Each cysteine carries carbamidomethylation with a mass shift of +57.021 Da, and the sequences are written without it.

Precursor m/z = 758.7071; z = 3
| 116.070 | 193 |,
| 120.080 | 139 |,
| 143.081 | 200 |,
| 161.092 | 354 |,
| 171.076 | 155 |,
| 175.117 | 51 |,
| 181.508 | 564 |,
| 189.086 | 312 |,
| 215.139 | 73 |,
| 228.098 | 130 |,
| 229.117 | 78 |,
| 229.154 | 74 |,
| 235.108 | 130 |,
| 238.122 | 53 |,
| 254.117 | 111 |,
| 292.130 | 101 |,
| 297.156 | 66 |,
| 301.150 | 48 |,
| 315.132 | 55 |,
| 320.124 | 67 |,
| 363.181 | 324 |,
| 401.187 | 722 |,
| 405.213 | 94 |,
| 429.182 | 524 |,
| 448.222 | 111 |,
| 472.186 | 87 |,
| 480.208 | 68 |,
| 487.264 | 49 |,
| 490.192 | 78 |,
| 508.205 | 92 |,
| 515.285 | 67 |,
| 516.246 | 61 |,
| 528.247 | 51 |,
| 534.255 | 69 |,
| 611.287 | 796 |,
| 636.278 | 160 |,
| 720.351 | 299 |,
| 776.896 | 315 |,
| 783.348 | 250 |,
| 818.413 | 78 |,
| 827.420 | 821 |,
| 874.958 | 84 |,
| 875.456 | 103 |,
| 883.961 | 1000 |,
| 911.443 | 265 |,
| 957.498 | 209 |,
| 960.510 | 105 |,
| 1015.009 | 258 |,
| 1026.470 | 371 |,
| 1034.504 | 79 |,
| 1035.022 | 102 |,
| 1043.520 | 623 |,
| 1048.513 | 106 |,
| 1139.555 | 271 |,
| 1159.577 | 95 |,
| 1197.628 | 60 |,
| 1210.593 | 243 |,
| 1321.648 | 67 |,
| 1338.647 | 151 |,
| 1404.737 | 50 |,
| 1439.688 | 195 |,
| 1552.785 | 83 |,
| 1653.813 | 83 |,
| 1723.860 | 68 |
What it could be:
- STGN[Deamidated]FLTLTQAIDKFSADGMR [high]
Modifications: deamidation on N4
Monoisotopic mass: 2273.0998 Da
Bond coverage: 16 of 20
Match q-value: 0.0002
Protein: Leucine--tRNA ligase, cytoplasmic (LARS1, Q9P2J5)
Position in protein: 720-740
Order not shown by the fragments: S1-T2, S16-D18, G19-M20
Peak identities:
883.961: y16²⁺
827.420: y15²⁺
1043.520: y19²⁺
1026.470: y9
161.092: a2
363.181: y3
776.896: y14²⁺
189.086: b2
720.351: y13²⁺
1139.555: y10
911.443: y8
1015.009: y18²⁺
783.348: y7
1210.593: y11
957.498: y17²⁺
1439.688: y13
636.278: y6
171.076: b2-H2O
1338.647: y12
120.080: imm F
228.098: b3-H2O
235.108: internal FS
875.456: y16-NH3²⁺
508.205: b5
874.958: y16-H2O²⁺
1552.785: y14
818.413: y15-H2O²⁺
490.192: b5-H2O
229.117: internal ID
215.139: internal LT
480.208: a5
320.124: internal GN[Deamidated]F
175.117: y1
301.150: internal TQA

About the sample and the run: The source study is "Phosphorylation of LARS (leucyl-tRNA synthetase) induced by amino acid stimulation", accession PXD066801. The biological material was derived from Homo sapiens. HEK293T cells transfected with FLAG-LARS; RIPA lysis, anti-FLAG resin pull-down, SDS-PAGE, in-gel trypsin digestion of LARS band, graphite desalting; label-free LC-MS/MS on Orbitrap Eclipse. Sample conditions: strain: HEK293T; material: cells; genotype: overexpression of FLAG-tagged LARS; extract: anti-FLAG affinity purification, in-gel digest of LARS band. Digestion protease: trypsin. Instrument: Orbitrap Eclipse.